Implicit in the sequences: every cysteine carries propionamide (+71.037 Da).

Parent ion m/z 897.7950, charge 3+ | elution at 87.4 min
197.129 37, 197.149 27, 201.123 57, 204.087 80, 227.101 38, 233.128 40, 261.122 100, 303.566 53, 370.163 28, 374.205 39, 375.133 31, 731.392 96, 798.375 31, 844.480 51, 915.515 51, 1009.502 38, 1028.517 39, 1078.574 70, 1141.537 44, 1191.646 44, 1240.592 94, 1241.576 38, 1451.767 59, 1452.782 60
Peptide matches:
1. IPVTEEEQTNVPYIYAIGDILEGK - 0.90
Mods: none
Calculated monoisotopic mass: 2690.3691 Da
Precursor mass error: -2.2 ppm
Bonds covered: 8 of 23
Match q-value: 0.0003
Protein: Thioredoxin reductase 1, cytoplasmic (TXNRD1, O62768)
Measured neutral mass: 2690.363 Da
Interpreted peaks:
197.129 37 (internal-PV), 197.149 27 (none), 201.123 57 (internal-VT), 204.087 80 (none), 227.101 38 (none), 233.128 40 (internal-PY-CO), 261.122 100 (internal-PY), 303.566 53 (none), 370.163 28 (none), 374.205 39 (internal-PYI), 375.133 31 (none), 731.392 96 (y7), 798.375 31 (b7), 844.480 51 (y8), 915.515 51 (y9), 1009.502 38 (b9-H2O), 1028.517 39 (none), 1078.574 70 (y10), 1141.537 44 (b10), 1191.646 44 (y11), 1240.592 94 (b11), 1241.576 38 (none), 1451.767 59 (y13), 1452.782 60 (y13 iso1)

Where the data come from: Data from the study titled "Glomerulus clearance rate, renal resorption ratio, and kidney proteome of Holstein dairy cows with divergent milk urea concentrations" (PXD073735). Species: Bos taurus. Experimental condition: strain: German Holstein; material: kidney cortex and medulla; medium: total mixed ration, 15% crude protein. enzyme=trypsin. Measured on Q Exactive HF.